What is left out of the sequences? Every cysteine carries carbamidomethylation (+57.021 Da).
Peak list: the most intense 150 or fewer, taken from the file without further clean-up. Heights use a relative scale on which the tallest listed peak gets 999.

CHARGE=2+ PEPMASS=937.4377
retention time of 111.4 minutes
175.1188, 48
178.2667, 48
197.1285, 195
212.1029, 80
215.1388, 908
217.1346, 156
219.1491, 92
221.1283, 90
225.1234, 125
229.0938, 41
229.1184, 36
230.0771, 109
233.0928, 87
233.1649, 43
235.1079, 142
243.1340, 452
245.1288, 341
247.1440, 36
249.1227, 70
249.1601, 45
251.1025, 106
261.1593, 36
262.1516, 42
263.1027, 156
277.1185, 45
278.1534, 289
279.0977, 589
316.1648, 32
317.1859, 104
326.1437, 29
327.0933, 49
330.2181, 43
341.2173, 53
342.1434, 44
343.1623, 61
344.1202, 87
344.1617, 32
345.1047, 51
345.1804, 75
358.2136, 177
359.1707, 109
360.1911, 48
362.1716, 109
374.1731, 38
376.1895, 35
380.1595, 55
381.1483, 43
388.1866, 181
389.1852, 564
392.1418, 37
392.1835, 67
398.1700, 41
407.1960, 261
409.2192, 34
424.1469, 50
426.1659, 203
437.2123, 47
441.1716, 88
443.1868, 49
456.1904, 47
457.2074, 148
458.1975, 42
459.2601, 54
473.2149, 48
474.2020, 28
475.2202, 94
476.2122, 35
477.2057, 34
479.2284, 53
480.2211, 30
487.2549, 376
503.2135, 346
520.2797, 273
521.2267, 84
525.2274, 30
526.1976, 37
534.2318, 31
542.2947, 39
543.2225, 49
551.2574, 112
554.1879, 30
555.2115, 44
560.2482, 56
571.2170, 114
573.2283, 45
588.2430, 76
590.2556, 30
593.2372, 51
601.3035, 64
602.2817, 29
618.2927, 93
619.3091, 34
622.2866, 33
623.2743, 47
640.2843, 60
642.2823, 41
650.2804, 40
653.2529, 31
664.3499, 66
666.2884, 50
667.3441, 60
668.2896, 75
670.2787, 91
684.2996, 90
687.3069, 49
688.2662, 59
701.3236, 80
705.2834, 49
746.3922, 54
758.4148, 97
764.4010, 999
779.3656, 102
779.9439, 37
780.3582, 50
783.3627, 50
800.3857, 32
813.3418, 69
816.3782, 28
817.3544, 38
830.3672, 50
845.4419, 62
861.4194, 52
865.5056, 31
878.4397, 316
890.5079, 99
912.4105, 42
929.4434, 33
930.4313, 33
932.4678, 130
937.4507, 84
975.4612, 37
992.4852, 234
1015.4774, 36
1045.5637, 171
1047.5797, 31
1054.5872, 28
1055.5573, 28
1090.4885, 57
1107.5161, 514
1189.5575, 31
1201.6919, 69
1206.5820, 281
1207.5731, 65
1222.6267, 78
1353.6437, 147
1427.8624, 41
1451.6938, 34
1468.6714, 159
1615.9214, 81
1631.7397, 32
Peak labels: 212.1029 -> int NP, 215.1388 -> a2, 217.1346 -> int PF-28, 219.1491 -> int FV-28, 225.1234 -> b2-18, 229.0938 -> int NN, 230.0771 -> int DN, 233.1649 -> int FI-28, 235.1079 -> int DF-28, 243.1340 -> b2, 245.1288 -> int PF, 247.1440 -> int FV, 251.1025 -> int YD-28, 261.1593 -> int FI, 263.1027 -> int DF, 278.1534 -> y2, 279.0977 -> int YD, 326.1437 -> int NNP, 344.1202 -> int DNN, 358.2136 -> int PFI, 359.1707 -> int NPF, 362.1716 -> int DFV, 374.1731 -> int IEM, 388.1866 -> b3-18, 389.1852 -> y3-18, 392.1835 -> int LYD, 407.1960 -> y3, 426.1659 -> int YDF, 441.1716 -> int DNNP, 443.1868 -> int VDNN, 473.2149 -> int NNPF, 476.2122 -> int FVDN, 487.2549 -> int PFIE, 503.2135 -> b4-18, 520.2797 -> y4, 521.2267 -> b4, 618.2927 -> int PFIEM, 650.2804 -> b5-18, 667.3441 -> y5, 668.2896 -> b5, 746.3922 -> y6-18, 764.4010 -> y6, 816.3782 -> y13(2+), 861.4194 -> y7-17, 878.4397 -> y7, 975.4612 -> y8-17, 992.4852 -> y8, 1090.4885 -> y9-17, 1107.5161 -> y9, 1189.5575 -> y10-17, 1206.5820 -> y10, 1353.6437 -> y11, 1468.6714 -> y12, 1631.7397 -> y13
Candidate: ELYDFVDNNPFIEMK
Match confidence: 99%
Mods: none | Calculated mass: 1872.8604 Da | Intensity explained: 65% | Backbone bonds with an ion: 12 of 14 | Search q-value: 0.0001 | Residues whose order the peaks leave open: E1-L2, M14-K15

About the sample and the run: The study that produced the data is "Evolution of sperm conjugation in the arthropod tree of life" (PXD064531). Recorded for this sample: organism: Cuerna striata; material: spermatostyles (pooled from several males); extract: SDS-PAGE gel slice, in-gel tryptic digest; fraction: gel slice 3. The sample was digested using trypsin. Instrument: Orbitrap Fusion Lumos.